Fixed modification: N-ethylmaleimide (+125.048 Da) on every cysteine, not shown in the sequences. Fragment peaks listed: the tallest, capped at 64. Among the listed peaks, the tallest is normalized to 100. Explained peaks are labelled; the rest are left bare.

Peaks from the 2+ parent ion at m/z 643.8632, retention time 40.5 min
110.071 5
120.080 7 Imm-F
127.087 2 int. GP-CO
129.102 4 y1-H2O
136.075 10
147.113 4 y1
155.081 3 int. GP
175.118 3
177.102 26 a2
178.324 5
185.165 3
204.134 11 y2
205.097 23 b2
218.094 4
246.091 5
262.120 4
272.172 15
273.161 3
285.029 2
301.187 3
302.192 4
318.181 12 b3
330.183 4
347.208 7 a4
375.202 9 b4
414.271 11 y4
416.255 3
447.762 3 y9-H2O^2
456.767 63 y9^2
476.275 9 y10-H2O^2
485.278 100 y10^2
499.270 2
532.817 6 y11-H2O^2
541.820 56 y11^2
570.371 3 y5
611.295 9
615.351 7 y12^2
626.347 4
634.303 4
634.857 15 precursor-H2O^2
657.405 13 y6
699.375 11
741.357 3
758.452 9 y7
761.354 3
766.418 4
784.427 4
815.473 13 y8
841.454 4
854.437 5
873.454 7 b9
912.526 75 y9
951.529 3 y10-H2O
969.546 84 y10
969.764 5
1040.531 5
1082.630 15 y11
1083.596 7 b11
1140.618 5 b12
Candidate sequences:
1. GFLGPGTSRPIGK: 99%
Formula: C58H95N17O16
Monoisotopic mass: 1285.7143 Da
Bonds covered: 11 of 12
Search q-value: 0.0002
Observed mass: 1285.712 Da
Stretches of unproven order: P10-I11

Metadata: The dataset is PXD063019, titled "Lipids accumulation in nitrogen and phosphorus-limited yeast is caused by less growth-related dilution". The study covers Yarrowia lipolytica and Rhodotorula toruloides. Experimental condition: strain: IFO0880; material: cells; method: label-free data-dependent acquisition, Orbitrap Fusion Lumos. enzyme=trypsin. Fragmented using HCD.